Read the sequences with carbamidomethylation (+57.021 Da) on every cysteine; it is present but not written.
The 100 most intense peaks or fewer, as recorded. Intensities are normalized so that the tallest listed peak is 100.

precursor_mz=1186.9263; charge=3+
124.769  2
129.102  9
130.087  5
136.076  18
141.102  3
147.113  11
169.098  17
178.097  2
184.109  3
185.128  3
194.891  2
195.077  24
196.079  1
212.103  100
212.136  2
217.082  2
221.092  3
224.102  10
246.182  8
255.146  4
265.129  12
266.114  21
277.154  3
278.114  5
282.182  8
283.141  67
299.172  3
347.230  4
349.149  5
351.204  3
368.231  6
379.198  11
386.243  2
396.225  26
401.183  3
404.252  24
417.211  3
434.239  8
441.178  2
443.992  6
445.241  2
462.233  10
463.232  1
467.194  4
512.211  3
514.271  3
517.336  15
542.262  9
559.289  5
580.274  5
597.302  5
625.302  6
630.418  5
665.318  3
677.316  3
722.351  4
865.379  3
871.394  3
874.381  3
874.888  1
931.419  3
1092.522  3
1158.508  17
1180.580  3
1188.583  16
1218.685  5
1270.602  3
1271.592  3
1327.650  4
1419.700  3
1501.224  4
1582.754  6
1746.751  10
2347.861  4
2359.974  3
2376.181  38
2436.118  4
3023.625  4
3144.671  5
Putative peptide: NPAIYYGGALYPPEDRFETADLGAMSEIIGTVK, probability 0.90
PTMs: none | Chemical formula: C161H244N38O51S | Mass error: +5.1 ppm | Matched intensity: 75% | Cleavages seen: 13 of 32 | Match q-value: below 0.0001 | Protein match: PF03932 family protein CutC (cutC, A0AA87TE47) | Precursor neutral mass: 3557.757 Da
Annotation: 129.10 y_1-H2O, 130.09 y_1-NH3, 136.08 Imm-Y, 141.10 internal PA-CO, 147.11 y_1, 169.10 internal PA, 184.11 a_2, 185.13 internal AI, 195.08 b_2-NH3, 196.08 b_2-NH3 iso1, 212.10 b_2, 217.08 internal SE, 221.09 internal YG, 246.18 y_2, 255.15 a_3, 265.13 b_3-H2O, 266.11 b_3-NH3, 277.15 internal IY, 278.11 internal YGG, 282.18 internal PAI, 283.14 b_3, 299.17 internal GGAL, 347.23 y_3, 349.15 internal YGGA, 368.23 a_4, 379.20 b_4-NH3, 386.24 y_4-H2O, 396.23 b_4, 404.25 y_4, 441.18 internal YYGG, 517.34 y_5, 542.26 b_5-NH3, 559.29 b_5, 630.42 y_6, 722.35 b_6, 1188.58 y_22^2, 1218.69 y_12, 2376.18 y_22

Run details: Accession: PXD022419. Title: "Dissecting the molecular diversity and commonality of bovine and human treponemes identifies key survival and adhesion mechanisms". The sample: material: cell pellet. Digestion of the proteins employed trypsin. MS used: Q Exactive.